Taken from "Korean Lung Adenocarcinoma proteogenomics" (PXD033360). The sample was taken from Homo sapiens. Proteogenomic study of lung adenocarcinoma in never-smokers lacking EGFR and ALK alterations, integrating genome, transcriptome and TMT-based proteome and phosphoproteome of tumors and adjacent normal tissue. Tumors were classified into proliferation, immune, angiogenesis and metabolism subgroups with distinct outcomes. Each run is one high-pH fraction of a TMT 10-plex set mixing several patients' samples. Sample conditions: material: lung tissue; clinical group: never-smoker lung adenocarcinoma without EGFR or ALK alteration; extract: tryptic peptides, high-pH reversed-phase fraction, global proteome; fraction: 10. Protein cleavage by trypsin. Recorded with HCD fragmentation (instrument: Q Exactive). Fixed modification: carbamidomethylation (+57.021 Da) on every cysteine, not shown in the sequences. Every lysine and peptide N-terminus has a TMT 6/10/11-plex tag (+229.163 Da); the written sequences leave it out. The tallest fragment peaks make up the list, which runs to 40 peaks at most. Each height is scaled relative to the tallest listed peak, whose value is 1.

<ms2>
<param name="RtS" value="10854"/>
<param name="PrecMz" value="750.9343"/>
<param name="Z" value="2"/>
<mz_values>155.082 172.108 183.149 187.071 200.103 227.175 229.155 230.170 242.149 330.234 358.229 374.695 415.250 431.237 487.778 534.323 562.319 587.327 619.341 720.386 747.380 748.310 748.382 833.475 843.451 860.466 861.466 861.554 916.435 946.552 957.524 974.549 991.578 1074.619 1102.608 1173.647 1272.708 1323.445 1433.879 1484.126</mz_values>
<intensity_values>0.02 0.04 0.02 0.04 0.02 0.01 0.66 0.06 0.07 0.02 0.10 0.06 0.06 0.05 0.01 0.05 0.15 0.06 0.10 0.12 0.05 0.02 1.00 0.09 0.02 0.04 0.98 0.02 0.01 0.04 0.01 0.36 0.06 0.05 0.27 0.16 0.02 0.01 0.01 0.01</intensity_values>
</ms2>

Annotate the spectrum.
- int(QA-CO), 172.108
- int(GE), 187.071
- int(QA), 200.103
- int(LL), 227.175
- y2, 229.155
- whole tag, 230.170
- int(LQ), 242.149
- a1, 330.234
- b1, 358.229
- b2, 415.250
- a3, 534.323
- b3, 562.319
- b4, 619.341
- a5, 720.386
- b5, 748.382
- a6, 833.475
- b6-H2O, 843.451
- b6, 861.466
- a7, 946.552
- b7-NH3, 957.524
- b7, 974.549
- a8, 1074.619
- b8, 1102.608
- b9, 1173.647
- b10, 1272.708

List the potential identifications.
QGFGELLQAVPL, very strong

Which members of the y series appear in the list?
y2.

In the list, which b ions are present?
b1, b2, b3, b4, b5, b6, b7, b8, b9 and b10.

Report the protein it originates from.
DNA repair nuclease/redox regulator APEX1 (APEX1, P27695), residues 238 to 249.

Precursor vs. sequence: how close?
The calculated m/z comes out at 750.9348, for an error of -0.7 ppm.